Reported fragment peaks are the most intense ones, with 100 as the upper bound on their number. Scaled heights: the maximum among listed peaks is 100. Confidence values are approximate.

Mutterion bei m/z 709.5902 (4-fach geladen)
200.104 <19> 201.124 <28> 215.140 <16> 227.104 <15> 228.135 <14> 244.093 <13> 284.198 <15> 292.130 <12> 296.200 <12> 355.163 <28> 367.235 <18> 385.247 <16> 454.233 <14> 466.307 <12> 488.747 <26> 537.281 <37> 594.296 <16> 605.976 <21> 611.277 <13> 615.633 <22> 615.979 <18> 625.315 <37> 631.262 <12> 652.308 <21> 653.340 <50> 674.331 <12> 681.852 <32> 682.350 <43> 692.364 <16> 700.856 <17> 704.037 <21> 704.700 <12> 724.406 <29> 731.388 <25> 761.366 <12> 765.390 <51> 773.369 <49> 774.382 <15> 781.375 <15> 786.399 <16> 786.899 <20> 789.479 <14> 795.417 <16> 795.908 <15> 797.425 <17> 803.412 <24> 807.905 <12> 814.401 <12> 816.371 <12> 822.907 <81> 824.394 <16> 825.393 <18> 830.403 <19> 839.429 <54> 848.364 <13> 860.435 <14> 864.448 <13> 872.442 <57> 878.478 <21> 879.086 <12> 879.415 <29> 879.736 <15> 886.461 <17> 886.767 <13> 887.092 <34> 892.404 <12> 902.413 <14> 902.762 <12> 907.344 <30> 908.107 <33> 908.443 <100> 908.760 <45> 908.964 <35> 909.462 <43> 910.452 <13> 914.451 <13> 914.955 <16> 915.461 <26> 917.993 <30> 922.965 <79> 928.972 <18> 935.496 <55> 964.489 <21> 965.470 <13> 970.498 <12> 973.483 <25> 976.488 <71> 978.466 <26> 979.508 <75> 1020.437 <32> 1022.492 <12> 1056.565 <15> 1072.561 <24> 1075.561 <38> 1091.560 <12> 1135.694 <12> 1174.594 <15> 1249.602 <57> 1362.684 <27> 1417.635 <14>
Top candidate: ISM[+15.9949]FC[+57.0215]HVEPEQVIC[+71.0371]VHDVSSIYR
Estimated confidence: 80%
Alternative assignments: ISMFC[+57.0215]H[+15.9949]VEPEQVIC[+71.0371]VHDVSSIYR (prob. 10%)
Same sequence; the site is what is uncertain.
Protein's organism: Homo sapiens
Explained peaks under the best match:
- 908.44: y15^2+
- 976.49: y8
- 1249.60: y10
- 839.43: y7
- 682.35: y11^2+ 13C
- 1075.56: y9
- 625.32: y10^2+
- 681.85: y11^2+
- 1020.44: b8
- 724.41: y6
- 879.42: y21^3+ 13C
- 355.16: internal-PEQ
- 201.12: b2
- 1362.68: y11
- 488.75: y8^2+
- 731.39: y12^2+
- 605.98: y15^3+
- 786.90: y13-NH3^2+
- 795.42: y13^2+
- 786.40: y13-H2O^2+
- 454.23: internal-PEQV
- 1022.49: y17^2+
- 879.09: y21^3+

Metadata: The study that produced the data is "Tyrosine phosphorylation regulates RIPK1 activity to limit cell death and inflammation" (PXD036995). Sampled organism(s): Homo sapiens. Sample conditions: strain: HEK293T; material: cells; genotype: overexpression of Flag-tagged human RIPK1; treatment: anti-Flag pull-down of Flag-RIPK1; extract: anti-Flag immunoprecipitate, in-gel tryptic digest. Proteolytic enzyme: trypsin. Recorded with HCD fragmentation (instrument: Orbitrap Fusion).